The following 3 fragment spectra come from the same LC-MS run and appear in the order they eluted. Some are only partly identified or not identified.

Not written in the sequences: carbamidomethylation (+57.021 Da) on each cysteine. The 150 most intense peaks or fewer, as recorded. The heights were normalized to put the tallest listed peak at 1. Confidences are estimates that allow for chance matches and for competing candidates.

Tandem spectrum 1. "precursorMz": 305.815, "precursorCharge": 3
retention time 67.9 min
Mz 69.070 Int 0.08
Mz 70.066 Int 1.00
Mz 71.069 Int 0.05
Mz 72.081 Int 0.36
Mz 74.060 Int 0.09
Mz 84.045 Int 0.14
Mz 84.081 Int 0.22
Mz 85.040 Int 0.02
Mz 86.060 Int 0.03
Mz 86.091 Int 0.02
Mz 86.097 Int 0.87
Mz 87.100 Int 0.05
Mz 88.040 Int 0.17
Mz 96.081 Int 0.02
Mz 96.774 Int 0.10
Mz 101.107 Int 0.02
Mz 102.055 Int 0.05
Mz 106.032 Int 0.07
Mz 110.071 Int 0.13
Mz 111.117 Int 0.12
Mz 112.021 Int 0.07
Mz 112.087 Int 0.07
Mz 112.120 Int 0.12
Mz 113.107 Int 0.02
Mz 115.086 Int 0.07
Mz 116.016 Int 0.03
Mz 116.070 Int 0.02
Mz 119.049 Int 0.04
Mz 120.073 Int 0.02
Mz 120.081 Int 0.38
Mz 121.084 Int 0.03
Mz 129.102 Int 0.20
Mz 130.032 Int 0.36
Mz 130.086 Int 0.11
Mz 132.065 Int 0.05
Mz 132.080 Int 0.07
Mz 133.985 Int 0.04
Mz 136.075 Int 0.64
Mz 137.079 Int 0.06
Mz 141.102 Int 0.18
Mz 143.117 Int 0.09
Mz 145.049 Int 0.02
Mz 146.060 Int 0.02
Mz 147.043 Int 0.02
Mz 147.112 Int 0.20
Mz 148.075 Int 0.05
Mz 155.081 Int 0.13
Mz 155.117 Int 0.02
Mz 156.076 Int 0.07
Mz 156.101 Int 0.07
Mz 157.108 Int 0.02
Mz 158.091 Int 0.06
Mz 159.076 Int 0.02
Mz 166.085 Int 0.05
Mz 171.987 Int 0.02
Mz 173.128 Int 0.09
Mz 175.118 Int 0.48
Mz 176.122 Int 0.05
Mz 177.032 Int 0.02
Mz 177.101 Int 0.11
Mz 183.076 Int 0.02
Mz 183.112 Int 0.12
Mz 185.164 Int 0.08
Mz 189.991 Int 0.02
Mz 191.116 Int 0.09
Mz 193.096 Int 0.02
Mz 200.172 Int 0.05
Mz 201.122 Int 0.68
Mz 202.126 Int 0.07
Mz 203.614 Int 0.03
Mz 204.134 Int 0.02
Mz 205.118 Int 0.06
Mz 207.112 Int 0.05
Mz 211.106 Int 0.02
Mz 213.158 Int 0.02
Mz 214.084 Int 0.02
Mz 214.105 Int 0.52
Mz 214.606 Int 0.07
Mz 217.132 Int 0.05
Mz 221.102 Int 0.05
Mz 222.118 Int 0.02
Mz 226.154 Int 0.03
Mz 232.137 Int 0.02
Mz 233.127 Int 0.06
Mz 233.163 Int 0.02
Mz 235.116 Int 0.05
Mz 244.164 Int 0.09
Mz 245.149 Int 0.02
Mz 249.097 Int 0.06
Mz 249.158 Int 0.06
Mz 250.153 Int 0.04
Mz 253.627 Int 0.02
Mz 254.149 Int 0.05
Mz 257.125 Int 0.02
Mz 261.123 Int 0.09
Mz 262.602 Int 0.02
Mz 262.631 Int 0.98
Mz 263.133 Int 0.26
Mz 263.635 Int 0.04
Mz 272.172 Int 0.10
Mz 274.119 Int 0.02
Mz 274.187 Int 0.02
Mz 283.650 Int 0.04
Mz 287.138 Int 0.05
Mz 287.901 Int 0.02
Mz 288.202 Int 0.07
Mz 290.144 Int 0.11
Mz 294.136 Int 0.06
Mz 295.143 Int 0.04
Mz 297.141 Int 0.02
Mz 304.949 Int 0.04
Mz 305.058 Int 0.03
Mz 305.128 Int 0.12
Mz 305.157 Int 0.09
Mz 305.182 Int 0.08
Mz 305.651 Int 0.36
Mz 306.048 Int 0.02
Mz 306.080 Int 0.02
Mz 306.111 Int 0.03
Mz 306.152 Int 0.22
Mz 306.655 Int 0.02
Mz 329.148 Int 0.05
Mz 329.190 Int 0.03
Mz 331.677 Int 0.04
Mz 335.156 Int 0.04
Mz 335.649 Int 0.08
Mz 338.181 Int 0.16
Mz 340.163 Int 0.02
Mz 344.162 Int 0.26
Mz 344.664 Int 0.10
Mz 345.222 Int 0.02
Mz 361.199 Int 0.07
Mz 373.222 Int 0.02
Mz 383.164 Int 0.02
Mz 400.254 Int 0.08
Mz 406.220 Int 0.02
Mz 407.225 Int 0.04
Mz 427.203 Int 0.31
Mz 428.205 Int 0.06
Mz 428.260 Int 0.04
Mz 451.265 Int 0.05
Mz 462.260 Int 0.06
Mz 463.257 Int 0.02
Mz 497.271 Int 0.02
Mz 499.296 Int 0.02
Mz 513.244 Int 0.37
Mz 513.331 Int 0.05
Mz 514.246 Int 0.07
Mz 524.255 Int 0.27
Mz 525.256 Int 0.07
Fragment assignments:
175.12: y1 +R
290.14: y2 +D
427.20: y3 +H
214.11: y3++
524.26: y4 +P
262.63: y4++
344.16: y5++ +Y
157.11: y1-H2O
158.09: y1-NH3
253.63: y4-H2O++
335.16: y5-H2O++
335.65: y5-NH3++
211.11: b2-H2O
201.12: a2
233.13: internal-YP-CO
235.12: internal-PH
261.12: internal-YP
70.07: P immonium
86.10: L/I immonium
88.04: D immonium
110.07: H immonium
112.09: R-NH3 immonium
136.08: Y immonium
71.07: P immonium isotope
87.10: L/I immonium isotope
137.08: Y immonium isotope
176.12: y1 isotope
202.13: a2 isotope
214.61: y3++ isotope
263.13: y4++ isotope
263.64: y4++ 2nd isotope
344.66: y5++ isotope
428.21: y3 isotope
525.26: y4 isotope
Best match: IDYPHDR
Match confidence: 0.85
Alternatives: -
Explained intensity: 49% | Bond coverage: 5 of 6

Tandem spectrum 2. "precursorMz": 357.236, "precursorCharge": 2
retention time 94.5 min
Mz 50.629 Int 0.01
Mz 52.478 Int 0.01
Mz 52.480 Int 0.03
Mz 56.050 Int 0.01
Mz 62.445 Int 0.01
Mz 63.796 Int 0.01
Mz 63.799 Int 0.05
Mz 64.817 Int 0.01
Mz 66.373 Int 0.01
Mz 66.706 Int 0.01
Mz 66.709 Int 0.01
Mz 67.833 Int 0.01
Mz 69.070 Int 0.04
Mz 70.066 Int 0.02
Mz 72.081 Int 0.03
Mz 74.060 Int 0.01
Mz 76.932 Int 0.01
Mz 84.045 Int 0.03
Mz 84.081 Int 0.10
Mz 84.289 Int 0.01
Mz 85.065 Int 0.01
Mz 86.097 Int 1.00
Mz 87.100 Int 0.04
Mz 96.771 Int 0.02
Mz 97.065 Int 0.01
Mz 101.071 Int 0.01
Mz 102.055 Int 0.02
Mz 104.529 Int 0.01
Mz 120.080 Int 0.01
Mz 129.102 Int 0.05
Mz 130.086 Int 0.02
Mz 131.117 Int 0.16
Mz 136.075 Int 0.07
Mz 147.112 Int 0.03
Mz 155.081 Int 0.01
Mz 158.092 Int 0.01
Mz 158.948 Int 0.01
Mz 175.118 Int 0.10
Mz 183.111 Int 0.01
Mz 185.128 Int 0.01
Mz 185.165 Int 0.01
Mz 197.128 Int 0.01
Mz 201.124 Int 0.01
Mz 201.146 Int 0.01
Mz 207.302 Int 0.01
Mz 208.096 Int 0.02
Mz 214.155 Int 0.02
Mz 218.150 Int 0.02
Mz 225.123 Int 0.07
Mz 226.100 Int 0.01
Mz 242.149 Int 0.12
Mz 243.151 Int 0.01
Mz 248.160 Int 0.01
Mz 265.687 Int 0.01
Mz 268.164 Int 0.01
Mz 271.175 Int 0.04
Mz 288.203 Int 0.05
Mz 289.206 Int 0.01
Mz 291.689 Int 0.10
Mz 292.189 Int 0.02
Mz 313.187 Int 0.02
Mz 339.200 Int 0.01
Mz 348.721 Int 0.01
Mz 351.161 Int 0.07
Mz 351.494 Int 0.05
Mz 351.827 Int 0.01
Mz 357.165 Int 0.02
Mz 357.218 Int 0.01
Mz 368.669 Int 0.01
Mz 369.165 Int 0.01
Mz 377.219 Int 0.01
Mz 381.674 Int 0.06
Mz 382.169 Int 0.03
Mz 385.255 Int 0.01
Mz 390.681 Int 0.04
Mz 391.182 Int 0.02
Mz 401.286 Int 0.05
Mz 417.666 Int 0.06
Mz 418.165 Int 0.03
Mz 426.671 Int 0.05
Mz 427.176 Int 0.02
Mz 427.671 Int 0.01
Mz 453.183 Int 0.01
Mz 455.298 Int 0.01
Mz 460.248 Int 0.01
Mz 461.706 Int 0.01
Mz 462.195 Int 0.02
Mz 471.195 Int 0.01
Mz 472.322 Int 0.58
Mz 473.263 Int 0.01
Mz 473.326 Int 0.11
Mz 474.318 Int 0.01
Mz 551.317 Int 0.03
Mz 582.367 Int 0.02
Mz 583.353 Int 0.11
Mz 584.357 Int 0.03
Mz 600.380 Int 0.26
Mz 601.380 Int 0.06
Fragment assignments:
175.12: y1 +R
288.20: y2 +L
401.29: y3 +L
472.32: y4 +A
600.38: y6 +AG
185.13: b2 +LA
242.15: b3 +G
313.19: b4 +A
158.09: y1-NH3
271.18: y2-NH3
455.30: y4-NH3
583.35: y6-NH3
214.16: a3
348.72: prec-NH3++
86.10: L/I immonium
87.10: L/I immonium isotope
243.15: b3 isotope
289.21: y2 isotope
473.33: y4 isotope
584.36: y6-NH3 isotope
601.38: y6 isotope
Best match: LAGALLR
Match confidence: 0.25
Alternatives: LAGAILR (0.25); LAGALIR (0.25)
The I/L forms fit the peaks equally well.

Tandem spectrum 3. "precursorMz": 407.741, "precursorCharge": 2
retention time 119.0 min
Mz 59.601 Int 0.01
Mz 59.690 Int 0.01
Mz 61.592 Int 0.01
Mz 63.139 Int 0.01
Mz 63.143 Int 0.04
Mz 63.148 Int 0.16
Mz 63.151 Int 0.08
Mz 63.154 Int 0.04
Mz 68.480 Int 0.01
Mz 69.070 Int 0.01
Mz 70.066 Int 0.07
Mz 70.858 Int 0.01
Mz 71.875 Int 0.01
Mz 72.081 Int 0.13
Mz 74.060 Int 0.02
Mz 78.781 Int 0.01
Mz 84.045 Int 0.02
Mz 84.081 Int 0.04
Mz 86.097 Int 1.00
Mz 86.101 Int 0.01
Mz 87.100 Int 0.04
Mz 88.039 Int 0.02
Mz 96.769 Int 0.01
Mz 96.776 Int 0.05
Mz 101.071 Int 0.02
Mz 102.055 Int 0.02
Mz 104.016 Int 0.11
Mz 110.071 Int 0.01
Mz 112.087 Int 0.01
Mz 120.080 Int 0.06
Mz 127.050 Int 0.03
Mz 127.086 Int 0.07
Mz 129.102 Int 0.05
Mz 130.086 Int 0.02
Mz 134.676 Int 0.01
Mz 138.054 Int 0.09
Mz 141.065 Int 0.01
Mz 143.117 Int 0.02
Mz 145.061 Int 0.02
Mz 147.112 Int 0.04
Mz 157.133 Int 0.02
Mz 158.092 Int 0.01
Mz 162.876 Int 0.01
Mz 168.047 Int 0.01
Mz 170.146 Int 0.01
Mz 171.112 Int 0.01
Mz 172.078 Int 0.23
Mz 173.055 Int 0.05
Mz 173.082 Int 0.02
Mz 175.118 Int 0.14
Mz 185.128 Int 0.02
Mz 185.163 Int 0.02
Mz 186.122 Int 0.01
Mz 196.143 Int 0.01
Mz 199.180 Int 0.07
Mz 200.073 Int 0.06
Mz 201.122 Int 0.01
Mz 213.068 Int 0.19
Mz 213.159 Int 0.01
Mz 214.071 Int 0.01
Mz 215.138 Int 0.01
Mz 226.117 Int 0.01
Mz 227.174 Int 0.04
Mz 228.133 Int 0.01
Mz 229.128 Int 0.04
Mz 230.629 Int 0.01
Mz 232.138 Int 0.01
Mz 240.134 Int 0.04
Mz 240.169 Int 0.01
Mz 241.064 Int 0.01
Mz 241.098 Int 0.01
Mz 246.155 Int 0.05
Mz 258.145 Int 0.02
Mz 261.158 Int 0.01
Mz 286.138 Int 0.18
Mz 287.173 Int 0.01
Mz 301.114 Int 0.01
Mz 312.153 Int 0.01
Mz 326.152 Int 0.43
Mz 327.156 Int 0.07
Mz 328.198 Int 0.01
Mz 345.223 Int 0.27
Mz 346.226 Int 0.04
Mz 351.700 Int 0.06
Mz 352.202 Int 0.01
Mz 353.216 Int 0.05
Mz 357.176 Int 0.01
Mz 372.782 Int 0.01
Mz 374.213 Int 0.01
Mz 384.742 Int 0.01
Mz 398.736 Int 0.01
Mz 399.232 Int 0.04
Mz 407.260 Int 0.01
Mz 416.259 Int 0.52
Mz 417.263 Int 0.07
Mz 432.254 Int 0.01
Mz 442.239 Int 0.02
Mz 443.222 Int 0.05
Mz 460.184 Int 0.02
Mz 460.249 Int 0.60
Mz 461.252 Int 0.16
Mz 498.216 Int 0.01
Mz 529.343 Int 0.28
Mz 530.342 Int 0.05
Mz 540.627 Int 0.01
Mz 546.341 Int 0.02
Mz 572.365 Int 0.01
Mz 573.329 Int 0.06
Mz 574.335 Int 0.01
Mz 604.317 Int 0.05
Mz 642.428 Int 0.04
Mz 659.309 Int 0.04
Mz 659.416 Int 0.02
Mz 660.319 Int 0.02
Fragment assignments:
175.12: y1 +R
246.16: y2 +A
345.22: y3 +V
416.26: y4 +A
529.34: y5 +L
642.43: y6 +L
173.06: b2 +GD
286.14: b3 +L
158.09: y1-NH3
229.13: y2-NH3
328.20: y3-NH3
145.06: a2
258.15: a3
398.74: prec-H2O++
143.12: internal-AV-CO
157.13: internal-LA-CO
171.11: internal-AV
185.13: internal-LA
199.18: internal-LL-CO
227.17: internal-LL
72.08: V immonium
86.10: L/I immonium
88.04: D immonium
112.09: R-NH3 immonium
87.10: L/I immonium isotope
346.23: y3 isotope
417.26: y4 isotope
530.34: y5 isotope
Best match: GDLLAVAR
Match confidence: 0.95
Alternatives: -
Explained intensity: 46% | Bond coverage: 6 of 7

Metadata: Proteolytic enzyme: trypsin. Fragmentation by HCD; spectra measured on Q Exactive.